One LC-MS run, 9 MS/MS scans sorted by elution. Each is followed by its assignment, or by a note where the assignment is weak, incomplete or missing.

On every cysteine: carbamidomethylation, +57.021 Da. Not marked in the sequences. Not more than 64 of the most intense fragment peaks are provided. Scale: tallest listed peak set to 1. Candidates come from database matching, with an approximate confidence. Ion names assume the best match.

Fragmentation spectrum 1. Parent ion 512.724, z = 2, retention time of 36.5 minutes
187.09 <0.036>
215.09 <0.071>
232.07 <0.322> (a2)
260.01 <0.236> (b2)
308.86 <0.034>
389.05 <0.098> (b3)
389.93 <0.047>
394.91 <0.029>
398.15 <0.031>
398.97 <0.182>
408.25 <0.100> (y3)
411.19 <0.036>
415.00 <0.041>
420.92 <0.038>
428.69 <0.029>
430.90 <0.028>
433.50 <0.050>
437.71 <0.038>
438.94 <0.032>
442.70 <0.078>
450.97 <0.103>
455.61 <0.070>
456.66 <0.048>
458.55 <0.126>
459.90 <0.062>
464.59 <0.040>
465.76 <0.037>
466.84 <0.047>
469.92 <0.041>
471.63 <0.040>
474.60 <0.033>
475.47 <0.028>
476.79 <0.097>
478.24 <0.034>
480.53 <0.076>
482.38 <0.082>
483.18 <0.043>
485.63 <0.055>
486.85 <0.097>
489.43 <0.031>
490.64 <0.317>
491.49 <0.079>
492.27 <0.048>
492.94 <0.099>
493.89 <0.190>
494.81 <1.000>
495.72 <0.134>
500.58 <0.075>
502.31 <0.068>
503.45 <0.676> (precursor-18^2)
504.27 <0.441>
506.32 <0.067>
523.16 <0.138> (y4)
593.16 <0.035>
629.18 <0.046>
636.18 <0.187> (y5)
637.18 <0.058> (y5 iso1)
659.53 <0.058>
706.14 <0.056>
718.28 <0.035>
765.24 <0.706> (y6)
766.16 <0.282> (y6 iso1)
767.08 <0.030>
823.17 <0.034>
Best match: CVEIDCTK
Certainty: weak
Precursor neutral mass: 1023.433 Da

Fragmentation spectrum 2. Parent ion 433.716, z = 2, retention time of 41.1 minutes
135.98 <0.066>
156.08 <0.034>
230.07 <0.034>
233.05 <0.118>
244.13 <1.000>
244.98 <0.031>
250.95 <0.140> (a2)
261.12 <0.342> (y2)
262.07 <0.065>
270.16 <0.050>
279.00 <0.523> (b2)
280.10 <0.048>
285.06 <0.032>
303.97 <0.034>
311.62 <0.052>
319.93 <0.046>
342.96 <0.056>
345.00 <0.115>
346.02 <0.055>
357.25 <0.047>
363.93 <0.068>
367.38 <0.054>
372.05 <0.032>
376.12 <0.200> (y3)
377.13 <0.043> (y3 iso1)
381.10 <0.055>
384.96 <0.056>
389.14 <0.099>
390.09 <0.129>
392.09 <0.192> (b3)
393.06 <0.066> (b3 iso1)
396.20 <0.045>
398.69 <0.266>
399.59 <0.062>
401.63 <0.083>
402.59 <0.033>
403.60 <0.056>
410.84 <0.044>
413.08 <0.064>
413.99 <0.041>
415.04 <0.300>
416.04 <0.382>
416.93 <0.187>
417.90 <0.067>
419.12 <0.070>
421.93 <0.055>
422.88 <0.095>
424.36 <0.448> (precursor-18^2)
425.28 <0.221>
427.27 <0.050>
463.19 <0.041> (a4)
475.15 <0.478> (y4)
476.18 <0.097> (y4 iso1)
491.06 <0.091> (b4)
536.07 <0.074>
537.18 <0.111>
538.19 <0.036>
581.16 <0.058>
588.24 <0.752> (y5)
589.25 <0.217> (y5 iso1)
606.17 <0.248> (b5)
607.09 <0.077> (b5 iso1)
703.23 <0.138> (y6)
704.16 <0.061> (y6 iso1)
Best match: YDIVDNK
Certainty: moderate
Precursor neutral mass: 865.417 Da

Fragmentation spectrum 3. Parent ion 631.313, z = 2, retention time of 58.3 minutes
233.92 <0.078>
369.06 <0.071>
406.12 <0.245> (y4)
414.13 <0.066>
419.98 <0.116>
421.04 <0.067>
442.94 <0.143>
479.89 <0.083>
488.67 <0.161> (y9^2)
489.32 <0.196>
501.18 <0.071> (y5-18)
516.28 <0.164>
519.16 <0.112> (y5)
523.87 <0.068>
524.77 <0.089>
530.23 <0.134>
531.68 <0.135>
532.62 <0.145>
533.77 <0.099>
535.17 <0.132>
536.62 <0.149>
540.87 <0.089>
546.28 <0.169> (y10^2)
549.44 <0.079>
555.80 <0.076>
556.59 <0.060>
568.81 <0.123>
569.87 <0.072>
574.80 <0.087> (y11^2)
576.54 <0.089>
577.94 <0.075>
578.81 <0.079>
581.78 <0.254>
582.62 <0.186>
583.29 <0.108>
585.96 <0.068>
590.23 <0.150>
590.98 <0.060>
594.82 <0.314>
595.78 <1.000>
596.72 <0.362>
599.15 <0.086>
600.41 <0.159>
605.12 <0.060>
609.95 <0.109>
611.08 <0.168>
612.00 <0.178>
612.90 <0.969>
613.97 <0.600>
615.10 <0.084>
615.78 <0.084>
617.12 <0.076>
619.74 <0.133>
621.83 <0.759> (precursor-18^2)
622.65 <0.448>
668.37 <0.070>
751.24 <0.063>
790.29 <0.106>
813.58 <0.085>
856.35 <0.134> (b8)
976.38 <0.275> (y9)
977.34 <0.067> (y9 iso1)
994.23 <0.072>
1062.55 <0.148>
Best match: LGDPTQMISGSR
Certainty: moderate
Precursor neutral mass: 1260.611 Da

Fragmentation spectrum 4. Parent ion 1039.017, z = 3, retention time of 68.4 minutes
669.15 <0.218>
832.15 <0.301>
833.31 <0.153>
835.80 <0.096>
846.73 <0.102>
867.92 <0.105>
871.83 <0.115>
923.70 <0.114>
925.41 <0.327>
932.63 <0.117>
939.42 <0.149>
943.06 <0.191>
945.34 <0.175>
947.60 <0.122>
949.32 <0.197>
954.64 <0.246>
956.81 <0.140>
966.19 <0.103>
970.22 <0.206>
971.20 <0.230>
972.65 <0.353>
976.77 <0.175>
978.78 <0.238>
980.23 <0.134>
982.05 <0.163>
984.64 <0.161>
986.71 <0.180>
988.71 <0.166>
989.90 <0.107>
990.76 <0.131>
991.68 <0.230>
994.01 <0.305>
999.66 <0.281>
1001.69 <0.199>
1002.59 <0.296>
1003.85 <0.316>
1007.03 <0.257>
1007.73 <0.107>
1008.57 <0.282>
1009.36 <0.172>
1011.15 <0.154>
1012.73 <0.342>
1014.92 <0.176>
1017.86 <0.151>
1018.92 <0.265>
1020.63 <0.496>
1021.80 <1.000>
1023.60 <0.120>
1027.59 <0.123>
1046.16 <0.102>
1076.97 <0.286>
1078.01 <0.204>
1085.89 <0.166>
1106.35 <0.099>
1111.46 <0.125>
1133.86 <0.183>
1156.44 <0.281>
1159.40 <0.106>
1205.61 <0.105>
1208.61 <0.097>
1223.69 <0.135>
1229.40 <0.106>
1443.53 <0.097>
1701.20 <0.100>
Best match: unassigned
Precursor neutral mass: 3114.029 Da

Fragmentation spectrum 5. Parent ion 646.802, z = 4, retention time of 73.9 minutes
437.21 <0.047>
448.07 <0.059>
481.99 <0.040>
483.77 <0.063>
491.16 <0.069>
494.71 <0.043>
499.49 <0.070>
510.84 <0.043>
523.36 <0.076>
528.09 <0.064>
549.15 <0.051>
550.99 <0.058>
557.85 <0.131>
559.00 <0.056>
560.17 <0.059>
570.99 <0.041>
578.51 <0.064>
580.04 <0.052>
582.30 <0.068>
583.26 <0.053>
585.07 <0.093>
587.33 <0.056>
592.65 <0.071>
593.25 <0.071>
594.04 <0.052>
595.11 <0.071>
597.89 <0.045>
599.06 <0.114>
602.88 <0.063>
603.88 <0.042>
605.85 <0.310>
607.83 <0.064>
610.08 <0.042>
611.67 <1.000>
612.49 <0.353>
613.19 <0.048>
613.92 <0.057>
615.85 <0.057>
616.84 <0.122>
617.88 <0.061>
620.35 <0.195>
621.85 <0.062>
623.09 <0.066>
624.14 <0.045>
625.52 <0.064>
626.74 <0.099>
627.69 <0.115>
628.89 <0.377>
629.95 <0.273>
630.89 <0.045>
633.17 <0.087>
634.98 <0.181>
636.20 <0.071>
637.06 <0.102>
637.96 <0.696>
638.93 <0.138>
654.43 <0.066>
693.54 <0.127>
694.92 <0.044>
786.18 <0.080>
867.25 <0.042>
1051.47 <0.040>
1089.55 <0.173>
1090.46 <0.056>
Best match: unknown
Precursor neutral mass: 2583.179 Da

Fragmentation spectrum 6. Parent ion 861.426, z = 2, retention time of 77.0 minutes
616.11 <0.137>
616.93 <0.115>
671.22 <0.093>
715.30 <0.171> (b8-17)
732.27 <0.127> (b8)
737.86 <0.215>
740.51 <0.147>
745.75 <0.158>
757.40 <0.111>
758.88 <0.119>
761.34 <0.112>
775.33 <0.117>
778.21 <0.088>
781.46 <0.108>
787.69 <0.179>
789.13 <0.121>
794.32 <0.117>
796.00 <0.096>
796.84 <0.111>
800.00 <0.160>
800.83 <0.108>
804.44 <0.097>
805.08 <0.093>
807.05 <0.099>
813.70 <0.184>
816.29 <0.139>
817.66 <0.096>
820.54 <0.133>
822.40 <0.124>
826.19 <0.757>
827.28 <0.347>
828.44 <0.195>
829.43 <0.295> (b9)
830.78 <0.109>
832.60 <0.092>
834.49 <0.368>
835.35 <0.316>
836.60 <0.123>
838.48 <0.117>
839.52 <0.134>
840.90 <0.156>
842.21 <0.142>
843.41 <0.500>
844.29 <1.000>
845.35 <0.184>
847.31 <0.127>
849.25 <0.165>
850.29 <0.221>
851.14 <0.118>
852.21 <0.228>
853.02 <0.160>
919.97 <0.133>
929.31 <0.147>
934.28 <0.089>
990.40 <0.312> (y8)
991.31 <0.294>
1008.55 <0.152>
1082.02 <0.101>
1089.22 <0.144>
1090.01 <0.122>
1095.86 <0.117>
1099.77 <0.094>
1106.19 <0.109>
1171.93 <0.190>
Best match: NGVAGYAVPNLNEFEK
Certainty: very weak
Precursor neutral mass: 1720.837 Da

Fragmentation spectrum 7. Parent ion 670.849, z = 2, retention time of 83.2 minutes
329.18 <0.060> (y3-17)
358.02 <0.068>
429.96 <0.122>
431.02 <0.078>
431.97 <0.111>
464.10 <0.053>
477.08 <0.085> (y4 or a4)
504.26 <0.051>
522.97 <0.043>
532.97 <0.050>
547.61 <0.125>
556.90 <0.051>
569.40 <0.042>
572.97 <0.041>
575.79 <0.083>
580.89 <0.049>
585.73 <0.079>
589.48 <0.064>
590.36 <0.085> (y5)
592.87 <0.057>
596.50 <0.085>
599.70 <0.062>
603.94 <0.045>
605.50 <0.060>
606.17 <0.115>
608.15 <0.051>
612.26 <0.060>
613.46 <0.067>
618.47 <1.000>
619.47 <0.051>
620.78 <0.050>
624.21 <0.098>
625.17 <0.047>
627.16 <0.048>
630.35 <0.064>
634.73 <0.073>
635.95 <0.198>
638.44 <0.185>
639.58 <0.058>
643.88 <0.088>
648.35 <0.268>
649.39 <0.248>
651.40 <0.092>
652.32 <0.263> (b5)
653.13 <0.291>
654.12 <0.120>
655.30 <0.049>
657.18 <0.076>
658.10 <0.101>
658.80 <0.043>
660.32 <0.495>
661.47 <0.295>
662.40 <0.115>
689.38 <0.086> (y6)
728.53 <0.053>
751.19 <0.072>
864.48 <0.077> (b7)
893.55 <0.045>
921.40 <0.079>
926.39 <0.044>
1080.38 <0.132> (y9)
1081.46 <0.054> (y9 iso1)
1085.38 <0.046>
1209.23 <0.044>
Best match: FIDEFVIMQAK
Certainty: weak
Precursor neutral mass: 1339.683 Da

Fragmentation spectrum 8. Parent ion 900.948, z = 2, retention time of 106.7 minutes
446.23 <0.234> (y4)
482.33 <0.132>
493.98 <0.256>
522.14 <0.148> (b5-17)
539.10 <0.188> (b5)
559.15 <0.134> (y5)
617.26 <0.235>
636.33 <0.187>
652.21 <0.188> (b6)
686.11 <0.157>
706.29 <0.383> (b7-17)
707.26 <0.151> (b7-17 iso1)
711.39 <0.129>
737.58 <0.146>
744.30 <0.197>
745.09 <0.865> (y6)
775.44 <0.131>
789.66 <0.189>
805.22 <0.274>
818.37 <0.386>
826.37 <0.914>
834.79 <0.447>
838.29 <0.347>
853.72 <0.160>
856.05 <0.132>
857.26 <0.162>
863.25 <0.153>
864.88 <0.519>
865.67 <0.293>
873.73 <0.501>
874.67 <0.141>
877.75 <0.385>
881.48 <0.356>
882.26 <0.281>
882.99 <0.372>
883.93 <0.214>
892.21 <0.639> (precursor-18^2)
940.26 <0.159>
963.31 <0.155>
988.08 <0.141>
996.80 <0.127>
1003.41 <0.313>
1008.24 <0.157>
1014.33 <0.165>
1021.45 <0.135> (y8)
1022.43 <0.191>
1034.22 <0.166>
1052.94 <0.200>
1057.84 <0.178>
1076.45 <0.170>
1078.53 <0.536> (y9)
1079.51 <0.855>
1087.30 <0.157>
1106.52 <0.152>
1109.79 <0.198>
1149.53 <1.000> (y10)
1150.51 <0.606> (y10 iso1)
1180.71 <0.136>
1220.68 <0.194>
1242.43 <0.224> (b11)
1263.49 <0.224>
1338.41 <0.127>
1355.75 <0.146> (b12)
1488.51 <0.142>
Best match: YGFGNLAGEFWLGLEK
Certainty: very strong
Formula: C87H121N19O23
Precursor neutral mass: 1799.881 Da

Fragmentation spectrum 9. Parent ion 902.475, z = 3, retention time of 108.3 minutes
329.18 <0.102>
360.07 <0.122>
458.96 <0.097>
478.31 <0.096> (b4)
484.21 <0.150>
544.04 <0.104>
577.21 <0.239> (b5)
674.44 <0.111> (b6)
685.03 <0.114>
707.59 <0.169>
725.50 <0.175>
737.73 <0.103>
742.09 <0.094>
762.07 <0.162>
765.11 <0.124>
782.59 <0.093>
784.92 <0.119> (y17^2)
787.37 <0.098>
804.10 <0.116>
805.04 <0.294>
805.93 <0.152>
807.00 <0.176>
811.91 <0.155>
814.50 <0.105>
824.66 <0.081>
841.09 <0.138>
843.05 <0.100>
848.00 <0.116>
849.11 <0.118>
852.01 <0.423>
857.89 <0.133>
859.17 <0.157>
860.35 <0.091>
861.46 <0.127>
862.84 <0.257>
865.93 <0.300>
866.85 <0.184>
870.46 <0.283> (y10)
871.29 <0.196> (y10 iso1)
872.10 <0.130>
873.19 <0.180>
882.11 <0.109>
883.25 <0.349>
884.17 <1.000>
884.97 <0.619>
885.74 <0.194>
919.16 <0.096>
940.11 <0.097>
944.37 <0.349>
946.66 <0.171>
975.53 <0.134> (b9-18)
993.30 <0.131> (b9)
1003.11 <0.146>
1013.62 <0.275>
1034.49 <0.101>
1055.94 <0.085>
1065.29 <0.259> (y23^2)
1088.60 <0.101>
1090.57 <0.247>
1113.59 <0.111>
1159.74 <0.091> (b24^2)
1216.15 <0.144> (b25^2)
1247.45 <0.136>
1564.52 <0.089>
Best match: NTFDVPVGYSGQELGTAVGLAAVALGAK
Certainty: moderate
Precursor neutral mass: 2704.403 Da

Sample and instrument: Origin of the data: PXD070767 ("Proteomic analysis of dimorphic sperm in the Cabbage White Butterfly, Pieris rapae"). Taxon: Pieris rapae rapae. Conditions of this sample: health: wild-caught adult male. The sample was digested using trypsin. Instrument: Orbitrap Fusion Lumos, CID. Fragments were measured at unit resolution, so match them within 0.5 m/z.